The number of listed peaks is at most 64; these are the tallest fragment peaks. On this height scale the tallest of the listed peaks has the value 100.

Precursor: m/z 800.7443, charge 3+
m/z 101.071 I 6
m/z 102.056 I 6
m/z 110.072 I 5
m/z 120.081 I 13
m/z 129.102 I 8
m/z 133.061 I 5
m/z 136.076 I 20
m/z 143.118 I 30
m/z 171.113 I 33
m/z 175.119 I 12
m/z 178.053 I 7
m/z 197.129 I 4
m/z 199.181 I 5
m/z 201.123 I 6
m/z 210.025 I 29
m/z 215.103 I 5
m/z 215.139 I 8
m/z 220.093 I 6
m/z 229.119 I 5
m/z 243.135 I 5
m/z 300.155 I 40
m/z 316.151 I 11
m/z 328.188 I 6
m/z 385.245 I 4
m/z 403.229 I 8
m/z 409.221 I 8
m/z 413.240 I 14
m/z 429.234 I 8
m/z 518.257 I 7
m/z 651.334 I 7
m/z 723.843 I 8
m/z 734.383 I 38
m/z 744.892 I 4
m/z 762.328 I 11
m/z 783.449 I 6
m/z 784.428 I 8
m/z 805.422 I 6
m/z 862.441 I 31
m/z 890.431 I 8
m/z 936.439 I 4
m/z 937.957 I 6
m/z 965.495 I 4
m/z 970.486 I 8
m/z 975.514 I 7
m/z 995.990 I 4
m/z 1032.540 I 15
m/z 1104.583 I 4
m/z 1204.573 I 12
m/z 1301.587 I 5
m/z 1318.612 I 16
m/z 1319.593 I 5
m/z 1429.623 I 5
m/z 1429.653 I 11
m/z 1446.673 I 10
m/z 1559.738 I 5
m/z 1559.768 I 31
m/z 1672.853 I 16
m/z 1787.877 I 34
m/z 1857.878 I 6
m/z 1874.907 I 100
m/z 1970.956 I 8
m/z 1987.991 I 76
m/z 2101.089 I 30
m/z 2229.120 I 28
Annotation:
y1	175.119
y3	403.229
y4	518.257
y6	762.328
y10	1204.573
y11	1318.612
y12	1446.673
y12++	723.843
y13	1559.768
y14	1672.853
y15	1787.877
y16	1874.907
y16++	937.957
y17	1987.991
y18	2101.089
b2	171.113
b3	300.155
b4	413.240
y11-NH3	1301.587
y12-NH3	1429.653
y16-NH3	1857.878
y17-NH3	1970.956
a2	143.118
a4	385.245
IS internal	201.123
DV internal	215.103
EI-CO internal	215.139
VE internal	229.119
EI internal	243.135
ISD internal	316.151
IISD internal	429.234
immonium Q	101.071
immonium E	102.056
Likeliest peptide: AVEIISDIIQNSNLKEDDVER - 0.99
Modified residues: none
Formula: C101H170N28O39
Precursor error: -2.9 ppm
Cleavages seen: 14 of 20
Protein match: mitochondrial processing peptidase (ACA1_296910, L8HK40)
Neutral mass: 2399.211 Da
Order not shown by the fragments: A1-V2, S12-K15, E16-D17, V19-E20

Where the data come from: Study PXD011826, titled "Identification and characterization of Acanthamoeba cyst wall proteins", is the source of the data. Taxon: Acanthamoeba castellanii str. Neff. Cysts bead-beaten, cyst walls purified on Percoll gradient and membrane filtration, reduced, alkylated, trypsin or chymotrypsin digestion; C18 nanoUPLC, 2-40% ACN gradient 40 or 90 min, Q Exactive or Q Exactive HF, data-dependent. Conditions of this sample: strain: Neff; material: purified mature cyst walls. The digesting enzyme was trypsin.